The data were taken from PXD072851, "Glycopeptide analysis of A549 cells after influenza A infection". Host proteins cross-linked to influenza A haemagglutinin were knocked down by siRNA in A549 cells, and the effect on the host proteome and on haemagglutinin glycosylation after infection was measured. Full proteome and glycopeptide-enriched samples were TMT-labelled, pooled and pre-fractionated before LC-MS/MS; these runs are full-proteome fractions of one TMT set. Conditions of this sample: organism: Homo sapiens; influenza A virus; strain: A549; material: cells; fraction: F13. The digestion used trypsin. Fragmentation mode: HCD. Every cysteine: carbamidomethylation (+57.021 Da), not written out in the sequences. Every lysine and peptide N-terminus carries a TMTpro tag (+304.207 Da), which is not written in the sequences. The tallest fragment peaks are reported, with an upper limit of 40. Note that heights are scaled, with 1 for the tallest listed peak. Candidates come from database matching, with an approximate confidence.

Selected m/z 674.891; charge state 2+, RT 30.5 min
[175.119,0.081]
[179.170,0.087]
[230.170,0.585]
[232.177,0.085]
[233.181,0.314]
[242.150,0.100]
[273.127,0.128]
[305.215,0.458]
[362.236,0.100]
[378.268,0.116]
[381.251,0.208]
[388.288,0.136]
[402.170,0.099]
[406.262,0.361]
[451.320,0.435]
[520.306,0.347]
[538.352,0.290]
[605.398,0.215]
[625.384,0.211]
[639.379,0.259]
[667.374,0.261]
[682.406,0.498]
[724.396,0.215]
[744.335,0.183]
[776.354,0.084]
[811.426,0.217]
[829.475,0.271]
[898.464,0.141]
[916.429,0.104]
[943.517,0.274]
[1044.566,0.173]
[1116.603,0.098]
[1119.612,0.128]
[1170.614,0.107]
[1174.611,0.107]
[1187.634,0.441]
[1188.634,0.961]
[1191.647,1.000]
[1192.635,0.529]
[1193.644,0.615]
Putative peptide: TNFGSSK [0.99]
Modified residues: only the fixed ones
Formula: C47[13C]14H99N11[15N]4O18
Cleavages seen: 6 of 6
Interpreted peaks: 682.406 y4+; 305.215 tag ion; 451.320 y1+; 406.262 b1+; 520.306 b2+; 538.352 y2+; 943.517 y6+; 829.475 y5+; 667.374 b3+; 639.379 a3+; 811.426 b5+; 724.396 b4+; 625.384 y3+; 898.464 b6+; 378.268 a1+